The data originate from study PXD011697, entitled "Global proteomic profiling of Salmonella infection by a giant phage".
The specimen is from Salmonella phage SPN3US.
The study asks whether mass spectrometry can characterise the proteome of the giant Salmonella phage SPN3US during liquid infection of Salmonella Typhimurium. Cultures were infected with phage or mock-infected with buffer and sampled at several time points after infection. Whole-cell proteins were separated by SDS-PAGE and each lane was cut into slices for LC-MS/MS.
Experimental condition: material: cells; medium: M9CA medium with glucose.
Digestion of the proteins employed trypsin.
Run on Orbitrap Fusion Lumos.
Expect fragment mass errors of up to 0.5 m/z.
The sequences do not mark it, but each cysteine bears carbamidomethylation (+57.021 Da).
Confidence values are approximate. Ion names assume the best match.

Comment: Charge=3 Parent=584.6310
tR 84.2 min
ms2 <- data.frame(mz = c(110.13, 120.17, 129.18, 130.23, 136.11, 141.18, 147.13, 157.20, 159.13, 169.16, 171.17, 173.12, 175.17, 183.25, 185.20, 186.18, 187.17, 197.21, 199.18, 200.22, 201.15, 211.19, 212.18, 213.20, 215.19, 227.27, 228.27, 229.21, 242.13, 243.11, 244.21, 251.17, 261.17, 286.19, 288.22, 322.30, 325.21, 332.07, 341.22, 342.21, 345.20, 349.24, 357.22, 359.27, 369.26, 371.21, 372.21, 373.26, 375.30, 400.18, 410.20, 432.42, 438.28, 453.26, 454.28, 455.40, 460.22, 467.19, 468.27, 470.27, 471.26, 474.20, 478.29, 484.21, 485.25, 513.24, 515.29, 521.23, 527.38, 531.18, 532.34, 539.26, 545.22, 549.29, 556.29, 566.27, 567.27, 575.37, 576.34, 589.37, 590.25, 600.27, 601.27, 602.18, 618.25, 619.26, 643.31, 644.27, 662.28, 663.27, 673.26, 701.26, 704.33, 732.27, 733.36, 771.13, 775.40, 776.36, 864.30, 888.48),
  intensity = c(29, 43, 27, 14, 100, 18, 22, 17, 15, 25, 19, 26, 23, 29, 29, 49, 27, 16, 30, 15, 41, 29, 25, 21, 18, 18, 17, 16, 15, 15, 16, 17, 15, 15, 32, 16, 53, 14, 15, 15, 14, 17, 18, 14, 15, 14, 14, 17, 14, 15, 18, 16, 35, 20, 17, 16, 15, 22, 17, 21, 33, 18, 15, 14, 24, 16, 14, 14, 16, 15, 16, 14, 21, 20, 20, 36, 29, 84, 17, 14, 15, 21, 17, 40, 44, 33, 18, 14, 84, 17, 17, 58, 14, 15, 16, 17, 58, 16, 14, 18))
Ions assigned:
m/z 175.17: y1
m/z 478.29: y4
m/z 575.37: y5
m/z 288.22: y5^2
m/z 662.28: y6
m/z 775.40: y7
m/z 888.48: y8
m/z 704.33: y13^2
m/z 474.20: b4
m/z 545.22: b5
m/z 602.18: b6
m/z 701.26: b7
m/z 864.30: b8
m/z 589.37: b11^2
m/z 460.22: y4-18
m/z 120.17: imm(F)
m/z 136.11: imm(Y)
m/z 576.34: y5 iso1
m/z 663.27: y6 iso1
m/z 776.36: y7 iso1
Leading candidate: [Acetyl]-ACAEAGVYLISPFVGR
Conf.: probable
Other candidates: none in contention
Modified residues: acetylation on the N-terminus
Molecular formula: C79H122N20O23S
Precursor error: -0.0 ppm
Bonds covered: 11 of 15
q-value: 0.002
Observed mass: 1750.871 Da
Residues whose order the peaks leave open: A1-A3, F13-G15